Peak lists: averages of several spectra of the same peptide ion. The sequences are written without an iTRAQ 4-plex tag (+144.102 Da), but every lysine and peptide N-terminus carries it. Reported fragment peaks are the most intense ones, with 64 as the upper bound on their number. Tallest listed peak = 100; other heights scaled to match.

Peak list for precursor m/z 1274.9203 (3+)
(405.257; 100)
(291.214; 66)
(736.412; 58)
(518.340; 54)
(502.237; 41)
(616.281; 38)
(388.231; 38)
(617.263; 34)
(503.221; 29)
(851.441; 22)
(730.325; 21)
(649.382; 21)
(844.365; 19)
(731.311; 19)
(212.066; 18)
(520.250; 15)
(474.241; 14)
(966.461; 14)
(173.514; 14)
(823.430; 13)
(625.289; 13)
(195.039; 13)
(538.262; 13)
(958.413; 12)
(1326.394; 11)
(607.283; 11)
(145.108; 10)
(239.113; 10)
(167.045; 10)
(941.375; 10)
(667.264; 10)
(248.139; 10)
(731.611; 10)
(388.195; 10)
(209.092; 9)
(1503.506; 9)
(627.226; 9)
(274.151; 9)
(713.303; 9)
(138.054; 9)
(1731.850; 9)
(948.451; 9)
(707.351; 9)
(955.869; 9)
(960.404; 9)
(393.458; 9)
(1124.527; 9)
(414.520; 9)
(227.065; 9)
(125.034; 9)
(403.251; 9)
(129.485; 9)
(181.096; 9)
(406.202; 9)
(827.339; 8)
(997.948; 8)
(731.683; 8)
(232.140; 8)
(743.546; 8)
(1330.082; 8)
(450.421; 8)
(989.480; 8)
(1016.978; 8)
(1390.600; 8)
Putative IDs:
1. ENNNNNNYNNVQPTTHTSVVTNNEDDSMINK, fairly confident
Bonds covered: 14 of 30; Order not shown by the fragments: Y8-E24
Peak labels:
- 145.11: whole tag
- 239.11: int. TH
- 274.15: b1
- 291.21: y1
- 388.20: b2
- 388.23: y2-NH3
- 405.26: y2
- 474.24: a3
- 502.24: b3
- 518.34: y3
- 538.26: int. PTTHT
- 616.28: b4
- 625.29: int. PTTHTS
- 649.38: y4
- 713.30: b5-NH3
- 730.33: b5
- 736.41: y5
- 827.34: b6-NH3
- 844.37: b6
- 851.44: y6
- 941.38: b7-NH3
- 948.45: y7-H2O
- 958.41: b7
- 966.46: y7
- 997.95: b16-H2O^2

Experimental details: The specimen is from Plasmodium falciparum. The technique used to fragment the peptides was HCD.